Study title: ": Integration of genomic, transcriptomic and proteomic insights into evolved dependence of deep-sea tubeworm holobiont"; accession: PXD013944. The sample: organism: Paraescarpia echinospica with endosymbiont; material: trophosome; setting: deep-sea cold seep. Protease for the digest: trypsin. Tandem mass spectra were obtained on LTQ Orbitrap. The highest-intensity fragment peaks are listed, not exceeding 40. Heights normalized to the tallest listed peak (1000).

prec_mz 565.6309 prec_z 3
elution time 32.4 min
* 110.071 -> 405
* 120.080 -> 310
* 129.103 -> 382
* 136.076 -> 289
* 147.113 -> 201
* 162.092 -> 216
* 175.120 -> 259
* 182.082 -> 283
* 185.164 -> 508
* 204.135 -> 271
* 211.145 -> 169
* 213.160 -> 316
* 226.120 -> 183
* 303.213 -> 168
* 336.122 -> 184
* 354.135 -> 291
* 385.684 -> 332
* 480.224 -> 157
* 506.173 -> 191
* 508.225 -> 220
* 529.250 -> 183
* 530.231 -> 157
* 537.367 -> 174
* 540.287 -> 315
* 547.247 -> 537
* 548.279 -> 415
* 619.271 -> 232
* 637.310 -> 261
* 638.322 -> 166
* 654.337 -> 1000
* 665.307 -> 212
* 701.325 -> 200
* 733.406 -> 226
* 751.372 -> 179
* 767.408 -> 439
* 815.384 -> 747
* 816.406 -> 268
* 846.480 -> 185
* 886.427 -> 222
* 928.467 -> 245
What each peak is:
* 147.113 = y1
* 540.287 = y6
* 654.337 = y7
* 767.408 = y8
* 211.145 = b2
* 701.325 = b6
* 815.384 = b7
* 928.467 = b8
* 129.103 = y1-H2O
* 637.310 = y7-NH3
* 506.173 = internal-PM(+15.99)M(+15.99)N
* 110.071 = imm H
Potential peptides:
* LPVPM(+15.99)M(+15.99)NIINGGAHAK (0.90)
Modified residues: oxidation on M5 and oxidation on M6
Molecular formula: C73H123N21O21S2
Precursor error: +3.8 ppm
Order taken from the database: L1-P2, V3-M6, G11-A15